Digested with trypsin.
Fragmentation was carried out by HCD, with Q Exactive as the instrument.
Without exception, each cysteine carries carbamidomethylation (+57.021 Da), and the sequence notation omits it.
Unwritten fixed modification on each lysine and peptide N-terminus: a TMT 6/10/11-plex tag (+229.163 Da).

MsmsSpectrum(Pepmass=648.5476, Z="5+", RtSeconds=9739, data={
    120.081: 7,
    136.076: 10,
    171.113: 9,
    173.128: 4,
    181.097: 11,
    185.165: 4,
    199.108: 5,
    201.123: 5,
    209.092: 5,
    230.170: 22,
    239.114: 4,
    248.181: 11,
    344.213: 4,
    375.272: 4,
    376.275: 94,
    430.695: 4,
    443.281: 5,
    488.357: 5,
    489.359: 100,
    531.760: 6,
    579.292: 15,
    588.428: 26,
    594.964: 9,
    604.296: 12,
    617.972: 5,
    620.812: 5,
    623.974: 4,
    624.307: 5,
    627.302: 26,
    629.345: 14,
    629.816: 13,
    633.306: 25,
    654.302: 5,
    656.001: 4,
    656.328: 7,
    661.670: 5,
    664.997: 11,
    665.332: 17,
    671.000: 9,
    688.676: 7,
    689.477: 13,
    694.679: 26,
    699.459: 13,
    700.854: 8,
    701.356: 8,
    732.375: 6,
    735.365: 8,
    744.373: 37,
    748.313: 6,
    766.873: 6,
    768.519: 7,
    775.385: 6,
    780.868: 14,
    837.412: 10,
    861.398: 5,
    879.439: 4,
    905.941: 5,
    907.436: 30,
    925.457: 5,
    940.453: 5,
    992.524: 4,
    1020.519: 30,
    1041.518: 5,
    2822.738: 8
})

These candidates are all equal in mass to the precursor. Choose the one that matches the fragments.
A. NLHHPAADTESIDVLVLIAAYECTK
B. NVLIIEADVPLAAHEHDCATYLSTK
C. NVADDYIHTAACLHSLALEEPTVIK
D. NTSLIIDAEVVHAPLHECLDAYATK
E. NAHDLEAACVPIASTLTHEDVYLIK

Option: C; peptide: NVADDYIHTAACLHSLALEEPTVIK. b and y ions matched: 2 for A, 3 for B, 24 for C, 3 for D and 3 for E.

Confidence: secure, 99%
Labelled peaks:
ion	m/z
y2	489.359
y1	376.275
b5	744.373
b7	1020.519
b6	907.436
b17(3+)	694.679
y3	588.428
b15(3+)	633.306
tag ion	230.170
b10(2+)	665.332
b8(2+)	579.292
b4	629.345
b12(2+)	780.868
b9(2+)	629.816
y4	689.477
b14(3+)	604.296
int(PT-H2O)	181.097
b13(2+)	837.412
imm Y	136.076
int(VA)	171.113
b16(3+)	671.000
b11(2+)+i	701.356
b11(2+)	700.854
b10-H2O(2+)	656.328
y5-H2O	768.519
b19(3+)	775.385
b18(3+)	732.375
b15-H2O(2+)	940.453
b2	443.281
b14(2+)	905.941
b9-H2O(2+)	620.812
int(PT)	199.108
b17(2+)	1041.518
int(SL)	201.123
int(SL-CO)	173.128
a7	992.524
b1	344.213
a6	879.439
int(HT)	239.114